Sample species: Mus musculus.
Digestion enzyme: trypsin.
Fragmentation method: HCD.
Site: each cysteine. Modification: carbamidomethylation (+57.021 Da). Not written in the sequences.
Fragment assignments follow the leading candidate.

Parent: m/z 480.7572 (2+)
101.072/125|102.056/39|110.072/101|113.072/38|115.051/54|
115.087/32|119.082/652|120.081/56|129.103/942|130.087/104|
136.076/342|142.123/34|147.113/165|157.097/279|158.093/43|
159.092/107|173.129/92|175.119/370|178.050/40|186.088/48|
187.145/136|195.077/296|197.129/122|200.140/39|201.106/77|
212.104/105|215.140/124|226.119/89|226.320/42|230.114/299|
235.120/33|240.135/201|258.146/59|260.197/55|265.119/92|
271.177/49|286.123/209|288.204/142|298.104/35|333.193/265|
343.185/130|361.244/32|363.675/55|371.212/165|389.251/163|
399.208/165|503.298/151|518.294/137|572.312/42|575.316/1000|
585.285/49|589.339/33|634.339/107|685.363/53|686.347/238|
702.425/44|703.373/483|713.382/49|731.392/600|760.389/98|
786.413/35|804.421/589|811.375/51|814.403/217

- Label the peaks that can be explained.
  101.07 → imm Q
102.06 → imm E
129.10 → a1
157.10 → b1
158.09 → y1-17
175.12 → y1
186.09 → int. QG
187.15 → int. TL-28
197.13 → int. TL-18
212.10 → int. TQ-18
215.14 → int. TL
230.11 → int. TQ
240.14 → b2-18
258.15 → b2
271.18 → y2-17
288.20 → y2
343.19 → y6-18^2+
389.25 → y3
518.29 → y4
575.32 → y5
685.36 → y6-18
686.35 → y6-17
703.37 → y6
804.42 → y7

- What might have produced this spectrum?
  [+43.0058]-LTQGETLR
Confidence in the match: high, 90%